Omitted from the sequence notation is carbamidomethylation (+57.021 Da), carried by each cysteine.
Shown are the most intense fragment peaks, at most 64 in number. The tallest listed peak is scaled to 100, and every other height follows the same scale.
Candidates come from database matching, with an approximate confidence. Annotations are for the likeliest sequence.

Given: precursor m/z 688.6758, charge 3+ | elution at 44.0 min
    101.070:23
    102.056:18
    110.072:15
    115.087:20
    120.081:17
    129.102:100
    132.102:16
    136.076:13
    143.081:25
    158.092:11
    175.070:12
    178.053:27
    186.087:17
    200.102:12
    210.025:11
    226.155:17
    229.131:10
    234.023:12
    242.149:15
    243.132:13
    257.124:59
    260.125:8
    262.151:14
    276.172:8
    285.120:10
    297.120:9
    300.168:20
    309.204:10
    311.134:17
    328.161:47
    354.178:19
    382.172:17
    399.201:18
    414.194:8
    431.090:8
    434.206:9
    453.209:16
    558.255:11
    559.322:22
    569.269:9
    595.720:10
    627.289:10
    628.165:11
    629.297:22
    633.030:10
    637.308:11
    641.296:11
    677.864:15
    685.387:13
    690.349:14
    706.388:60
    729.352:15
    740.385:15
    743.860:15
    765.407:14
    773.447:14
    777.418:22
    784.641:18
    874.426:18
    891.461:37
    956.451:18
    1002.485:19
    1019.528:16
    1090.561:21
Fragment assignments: 132.102 -> y(1), 559.322 -> y(5), 706.388 -> y(6), 777.418 -> y(7), 891.461 -> y(8), 1019.528 -> y(9), 1090.561 -> y(10), 143.081 -> b(2), 257.124 -> b(3), 328.161 -> b(4), 399.201 -> b(5), 729.352 -> b(9), 242.149 -> y(2)-H2O, 243.132 -> y(2)-NH3, 414.194 -> y(4)-NH3, 311.134 -> b(4)-NH3, 382.172 -> b(5)-NH3, 569.269 -> b(7)-H2O, 641.296 -> b(8)-NH3, 956.451 -> b(12)-H2O, 115.087 -> a(2), 229.131 -> a(3), 300.168 -> a(4), 158.092 -> internal AN-CO, 175.070 -> internal SS, 186.087 -> internal AN, 200.102 -> internal AQ, 260.125 -> internal AST, 276.172 -> internal FK, 101.070 -> imm Q, 120.081 -> imm F
Best hit: AANAASTAASSAAQNAFKGNQI [99%]
Modifications: none | Mass error: +1.2 ppm | Intensity explained: 53% | Cleavages seen: 12 of 21 | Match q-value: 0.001 | Protein: Secretory carrier-associated membrane protein 1 (SCAMP1, O15126) | Taxon: Homo sapiens | Order not shown by the fragments: S6-A9, S10-A12, K18-Q21

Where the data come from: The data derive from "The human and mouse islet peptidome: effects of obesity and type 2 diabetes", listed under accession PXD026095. Organisms in this study: Homo sapiens and Mus musculus. The peptides were not produced by a protease digestion step. Which instrument? Q Exactive.